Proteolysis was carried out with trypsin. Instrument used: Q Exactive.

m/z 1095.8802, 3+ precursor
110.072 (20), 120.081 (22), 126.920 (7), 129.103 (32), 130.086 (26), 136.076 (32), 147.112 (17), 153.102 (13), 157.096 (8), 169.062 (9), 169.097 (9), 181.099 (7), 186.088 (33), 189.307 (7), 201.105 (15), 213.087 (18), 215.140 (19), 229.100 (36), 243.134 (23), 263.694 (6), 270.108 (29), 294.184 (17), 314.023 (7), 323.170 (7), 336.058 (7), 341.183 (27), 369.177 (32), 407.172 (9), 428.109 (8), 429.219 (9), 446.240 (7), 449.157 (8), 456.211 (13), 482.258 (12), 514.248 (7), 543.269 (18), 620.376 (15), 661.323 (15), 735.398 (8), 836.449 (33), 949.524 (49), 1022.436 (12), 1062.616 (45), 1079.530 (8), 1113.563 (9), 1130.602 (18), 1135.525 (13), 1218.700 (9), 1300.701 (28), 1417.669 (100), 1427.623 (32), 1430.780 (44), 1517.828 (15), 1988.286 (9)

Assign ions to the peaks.
110.072 [Imm-H], 120.081 [Imm-F], 129.103 [y1-H2O], 130.086 [y1-NH3], 136.076 [Imm-Y], 147.112 [y1], 157.096 [internal-GV], 169.062 [b2-NH3], 186.088 [b2], 201.105 [internal-PM-CO], 213.087 [internal-PD], 215.140 [internal-IT], 229.100 [internal-PM], 270.108 [internal-PDG], 294.184 [y2], 369.177 [internal-PDGV], 482.258 [internal-PDGVI], 620.376 [y5], 735.398 [y6], 836.449 [y7], 949.524 [y8], 1022.436 [b8], 1062.616 [y9], 1135.525 [b9], 1218.700 [y11], 1427.623 [b11], 1430.780 [y13], 1517.828 [y14]

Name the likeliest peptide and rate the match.
GQYQNFFHLYEPMLSPDGVIITDNVLFK
Est. probability: 0.99
Lower-ranked matches: none found